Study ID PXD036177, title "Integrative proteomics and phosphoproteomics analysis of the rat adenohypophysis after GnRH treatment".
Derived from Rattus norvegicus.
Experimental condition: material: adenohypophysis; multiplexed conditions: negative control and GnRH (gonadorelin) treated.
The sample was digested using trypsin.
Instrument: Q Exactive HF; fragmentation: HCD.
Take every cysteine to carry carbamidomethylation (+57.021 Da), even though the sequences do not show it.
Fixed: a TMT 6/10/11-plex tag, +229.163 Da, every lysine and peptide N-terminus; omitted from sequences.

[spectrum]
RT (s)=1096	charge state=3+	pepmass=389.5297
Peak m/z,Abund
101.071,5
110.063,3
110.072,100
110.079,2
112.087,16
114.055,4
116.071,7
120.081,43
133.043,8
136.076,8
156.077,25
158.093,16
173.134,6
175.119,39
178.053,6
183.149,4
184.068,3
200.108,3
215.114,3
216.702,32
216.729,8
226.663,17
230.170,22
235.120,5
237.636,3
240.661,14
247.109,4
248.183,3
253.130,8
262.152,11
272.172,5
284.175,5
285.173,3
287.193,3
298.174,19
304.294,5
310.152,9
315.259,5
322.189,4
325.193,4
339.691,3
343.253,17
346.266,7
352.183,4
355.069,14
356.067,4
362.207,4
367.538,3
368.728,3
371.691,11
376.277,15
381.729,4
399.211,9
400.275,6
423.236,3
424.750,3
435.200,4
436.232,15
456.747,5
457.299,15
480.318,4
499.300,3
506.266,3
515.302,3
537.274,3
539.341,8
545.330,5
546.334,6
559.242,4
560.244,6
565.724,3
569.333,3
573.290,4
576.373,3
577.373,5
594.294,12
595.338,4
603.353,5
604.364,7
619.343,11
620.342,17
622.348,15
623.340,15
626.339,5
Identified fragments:
175.12  y1 +R
322.19  y2 +F
436.23  y3 +N
573.29  y4 +H
537.27  b2 +CF
594.29  b3 +G
158.09  y1-NH3
362.21  a1
110.07  imm H
112.09  imm R-NH3
120.08  imm F
133.04  imm C(cam)
230.17  whole tag
Putative peptide: CFGHNFR - 0.95
Modified residues: only the fixed ones
Elemental formula: C49[13C]4H76N15[15N]O12S
Calculated mass: 1165.5654 Da
Precursor error: +1.6 ppm
Explained intensity: 36%
Bonds covered: 5 of 6
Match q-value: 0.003
Protein match: Transmembrane protein 62 (Tmem62, A0A8I6A4E5)
Residues the ladder does not order: C1-F2